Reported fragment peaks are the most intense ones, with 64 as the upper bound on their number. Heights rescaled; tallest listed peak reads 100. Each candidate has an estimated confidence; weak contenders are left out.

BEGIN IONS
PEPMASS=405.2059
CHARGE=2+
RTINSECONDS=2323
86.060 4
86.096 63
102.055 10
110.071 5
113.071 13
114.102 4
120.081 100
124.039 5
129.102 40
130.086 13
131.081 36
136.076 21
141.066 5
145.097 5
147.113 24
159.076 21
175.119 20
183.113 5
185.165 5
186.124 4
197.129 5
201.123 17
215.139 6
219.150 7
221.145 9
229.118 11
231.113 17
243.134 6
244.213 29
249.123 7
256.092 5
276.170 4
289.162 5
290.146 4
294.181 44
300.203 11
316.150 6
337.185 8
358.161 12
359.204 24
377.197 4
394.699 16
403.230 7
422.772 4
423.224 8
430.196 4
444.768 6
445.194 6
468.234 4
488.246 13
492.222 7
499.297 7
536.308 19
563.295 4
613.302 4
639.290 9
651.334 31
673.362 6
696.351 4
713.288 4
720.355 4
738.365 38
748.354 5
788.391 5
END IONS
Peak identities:
86.10  L/I immonium
102.06  E immonium
120.08  F immonium
129.10  y1-H2O
130.09  y1-NH3
131.08  a2
141.07  b2-H2O
147.11  y1
159.08  b2
201.12  DL-CO internal
215.14  LE-CO internal
229.12  DL internal
243.13  LE internal
256.09  b3-H2O
276.17  y2-H2O
294.18  y2
316.15  SDL internal
358.16  DLE internal
423.22  y3
445.19  SDLE internal
536.31  y4
651.33  y5
720.36  y6-H2O
738.37  y6
Plausible peptides: {"ASDLEFK": "99%"}
Elemental formula: C36H56N8O13; Calculated monoisotopic mass: 808.3967 Da; Mass error: +0.7 ppm; Bonds covered: 6 of 6; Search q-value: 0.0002; Precursor neutral mass: 808.397 Da

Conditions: Sample origin: Entamoeba histolytica HM-1:IMSS. The sample: strain: HM-1:IMSS; material: trophozoites; genotype: empty vector (pEhEx-HA mock); treatment: DSP crosslinking; medium: BIS medium; extract: anti-HA co-immunoprecipitation eluate. Enzymatic digestion was performed using trypsin. Spectra were acquired on Orbitrap Fusion Lumos.